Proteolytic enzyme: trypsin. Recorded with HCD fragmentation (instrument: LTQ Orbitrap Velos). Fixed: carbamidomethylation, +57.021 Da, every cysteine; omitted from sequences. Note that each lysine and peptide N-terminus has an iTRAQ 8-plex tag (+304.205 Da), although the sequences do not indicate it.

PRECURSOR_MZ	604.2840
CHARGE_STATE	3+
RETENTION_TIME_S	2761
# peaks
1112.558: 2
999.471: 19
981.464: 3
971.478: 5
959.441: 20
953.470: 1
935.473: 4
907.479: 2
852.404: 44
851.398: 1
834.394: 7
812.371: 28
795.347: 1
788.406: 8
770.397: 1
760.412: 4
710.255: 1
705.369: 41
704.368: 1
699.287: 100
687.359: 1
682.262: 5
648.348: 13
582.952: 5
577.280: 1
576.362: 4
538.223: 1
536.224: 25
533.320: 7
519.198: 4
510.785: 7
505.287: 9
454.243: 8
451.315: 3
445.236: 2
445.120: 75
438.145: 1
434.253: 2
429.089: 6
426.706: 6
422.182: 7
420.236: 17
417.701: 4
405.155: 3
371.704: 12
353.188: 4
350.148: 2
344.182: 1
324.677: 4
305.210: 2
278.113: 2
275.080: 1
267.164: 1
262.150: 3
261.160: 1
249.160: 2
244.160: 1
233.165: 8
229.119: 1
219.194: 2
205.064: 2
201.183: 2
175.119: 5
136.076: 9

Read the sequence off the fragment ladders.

For the precursor at m/z 604.2840 in charge state 3+, the neutral mass is 1809.830 Da.

y ions in order from the C-terminus, measured from water plus a proton (19.018):
y1 175.119: +156.101 = R
y2 262.150: +87.031 = S
y3 422.182: +160.032 = C(+57.02)
y4 536.224: +114.042 = N
y5 699.287: +163.063 = Y
y6 812.371: +113.084 = L/I
y7 959.441: +147.070 = F
Gap from the last y ion to MH+: 851.40 = a stretch of undetermined residues

From the N-terminus, the b series, with one proton (1.007) as its origin:
b1 420.236: +419.229 = D with the terminal +304.21
b2 533.320: +113.084 = L/I
b3 648.348: +115.028 = D
b4 705.369: +57.021 = G
b5 852.404: +147.035 = M(+15.99)
b6 999.471: +147.067 = F
b7 1112.558: +113.087 = L/I

The matched peptide reads DLDGM[+15.9949]FIYNCSR and has a calculated mass of 1809.833 Da. Note that the steps do not separate L from I.

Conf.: confident, 99%
Peak annotations: 699.287 -> y5, 852.404 -> b5, 705.369 -> b4, 812.371 -> y6, 536.224 -> y4, 959.441 -> y7, 999.471 -> b6, 420.236 -> b1, 648.348 -> b3, 136.076 -> Imm-Y, 788.406 -> b5-CH4SO, 233.165 -> int. FI-CO, 422.182 -> y3, 834.394 -> b5-H2O, 533.320 -> b2, 682.262 -> y5-NH3, 175.119 -> y1, 582.952 -> prec-CH4SO 3+, 971.478 -> a6, 519.198 -> y4-NH3, 935.473 -> b6-CH4SO, 262.150 -> y2, 405.155 -> y3-NH3, 981.464 -> b6-H2O, 1112.558 -> b7, 350.148 -> y5 2+, 205.064 -> int. GM[+15.9949], 305.210 -> cleaved tag, 278.113 -> int. YN, 275.080 -> int. NC, 261.160 -> int. FI, 229.119 -> int. LD, 438.145 -> int. YNC, 795.347 -> y6-NH3, 687.359 -> b4-H2O